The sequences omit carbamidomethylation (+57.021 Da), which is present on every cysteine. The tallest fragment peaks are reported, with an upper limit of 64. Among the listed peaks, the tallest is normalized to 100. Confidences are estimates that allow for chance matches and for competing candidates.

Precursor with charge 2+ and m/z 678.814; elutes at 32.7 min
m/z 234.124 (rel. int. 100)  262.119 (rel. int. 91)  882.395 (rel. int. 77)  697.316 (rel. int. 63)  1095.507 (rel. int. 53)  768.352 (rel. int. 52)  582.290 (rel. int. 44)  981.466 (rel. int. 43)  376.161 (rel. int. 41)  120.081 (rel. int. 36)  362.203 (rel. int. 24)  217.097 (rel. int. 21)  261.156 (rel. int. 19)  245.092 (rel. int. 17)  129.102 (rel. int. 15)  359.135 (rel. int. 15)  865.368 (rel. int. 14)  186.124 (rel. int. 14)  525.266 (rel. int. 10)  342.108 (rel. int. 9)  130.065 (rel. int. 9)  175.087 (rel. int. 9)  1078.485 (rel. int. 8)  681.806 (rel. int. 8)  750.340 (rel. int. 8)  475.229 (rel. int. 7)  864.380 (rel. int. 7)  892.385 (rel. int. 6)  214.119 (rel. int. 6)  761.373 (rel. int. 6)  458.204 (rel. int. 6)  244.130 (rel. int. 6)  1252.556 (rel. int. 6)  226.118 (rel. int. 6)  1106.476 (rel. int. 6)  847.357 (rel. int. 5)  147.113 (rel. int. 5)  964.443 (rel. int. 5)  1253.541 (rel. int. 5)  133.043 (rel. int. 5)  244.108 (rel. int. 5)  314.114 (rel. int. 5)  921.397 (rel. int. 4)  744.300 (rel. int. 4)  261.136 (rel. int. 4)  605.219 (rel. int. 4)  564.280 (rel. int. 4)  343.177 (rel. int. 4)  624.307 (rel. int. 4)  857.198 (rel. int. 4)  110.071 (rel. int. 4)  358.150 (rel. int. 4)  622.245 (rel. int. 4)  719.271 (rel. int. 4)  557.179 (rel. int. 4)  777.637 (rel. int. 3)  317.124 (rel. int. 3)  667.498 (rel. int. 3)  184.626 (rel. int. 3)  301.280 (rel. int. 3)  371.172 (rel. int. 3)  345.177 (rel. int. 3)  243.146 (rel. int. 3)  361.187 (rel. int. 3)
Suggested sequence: NFNVNAN(deam)GYTNK
P(correct): 99%
Modifications: deamidation on N7; Molecular formula: C58H85N17O21; Cleavages seen: 10 of 11; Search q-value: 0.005; Residues whose order the peaks leave open: N1-F2
Peaks accounted for: 147.113 is y1 | 261.156 is y2 | 362.203 is y3 | 525.266 is y4 | 582.290 is y5 | 697.316 is y6 | 768.352 is y7 | 882.395 is y8 | 981.466 is y9 | 1095.507 is y10 | 262.119 is b2 | 376.161 is b3 | 475.229 is b4 | 129.102 is y1-18 | 243.146 is y2-18 | 244.130 is y2-17 | 345.177 is y3-17 | 564.280 is y5-18 | 750.340 is y7-18 | 864.380 is y8-18 | 865.368 is y8-17 | 964.443 is y9-17 | 1078.485 is y10-17 | 244.108 is b2-18 | 245.092 is b2-17 | 358.150 is b3-18 | 359.135 is b3-17 | 458.204 is b4-17 | 234.124 is a2 | 186.124 is NV-28 internal | 214.119 is NV internal | 361.187 is FNV internal | 120.081 is imm. F

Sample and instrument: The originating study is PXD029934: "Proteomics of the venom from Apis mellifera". Taxon: Apis mellifera. Sample details: material: crude venom. The protein sample was treated with trypsin for digestion. Which instrument? Q Exactive HF-X.